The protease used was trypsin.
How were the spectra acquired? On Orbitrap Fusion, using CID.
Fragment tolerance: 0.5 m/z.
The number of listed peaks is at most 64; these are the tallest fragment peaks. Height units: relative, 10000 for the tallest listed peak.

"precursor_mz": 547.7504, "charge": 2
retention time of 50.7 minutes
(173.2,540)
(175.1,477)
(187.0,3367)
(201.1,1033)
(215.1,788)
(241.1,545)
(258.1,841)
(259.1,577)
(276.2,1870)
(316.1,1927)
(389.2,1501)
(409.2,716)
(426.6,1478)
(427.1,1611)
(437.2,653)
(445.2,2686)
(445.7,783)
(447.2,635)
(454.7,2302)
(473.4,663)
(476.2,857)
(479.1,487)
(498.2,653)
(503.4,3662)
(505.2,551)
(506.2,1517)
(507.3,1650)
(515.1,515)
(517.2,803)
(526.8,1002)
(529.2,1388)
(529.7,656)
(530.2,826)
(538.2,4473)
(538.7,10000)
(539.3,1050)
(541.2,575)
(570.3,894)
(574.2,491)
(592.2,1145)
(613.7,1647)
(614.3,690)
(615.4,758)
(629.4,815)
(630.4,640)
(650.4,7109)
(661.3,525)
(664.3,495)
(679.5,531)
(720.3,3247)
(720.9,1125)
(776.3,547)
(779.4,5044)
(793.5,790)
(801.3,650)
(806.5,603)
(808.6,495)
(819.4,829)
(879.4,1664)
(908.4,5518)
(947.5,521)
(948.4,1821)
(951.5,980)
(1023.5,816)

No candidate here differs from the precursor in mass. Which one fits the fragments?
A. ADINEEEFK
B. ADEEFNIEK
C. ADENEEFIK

Answer: B, ADEEFNIEK. Matches among the b and y ions: 7 for A, 14 for B and 7 for C.

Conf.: high
Marked peaks:
* 187.0 = b2
* 258.1 = y2-H2O
* 276.2 = y2
* 316.1 = b3
* 389.2 = y3
* 427.1 = b4-H2O
* 445.2 = b4
* 454.7 = y7 2+
* 503.4 = y4
* 538.7 = precursor-H2O 2+
* 574.2 = b5-H2O
* 592.2 = b5
* 650.4 = y5
* 779.4 = y6
* 801.3 = b7-H2O
* 819.4 = b7
* 908.4 = y7
* 948.4 = b8
* 1023.5 = y8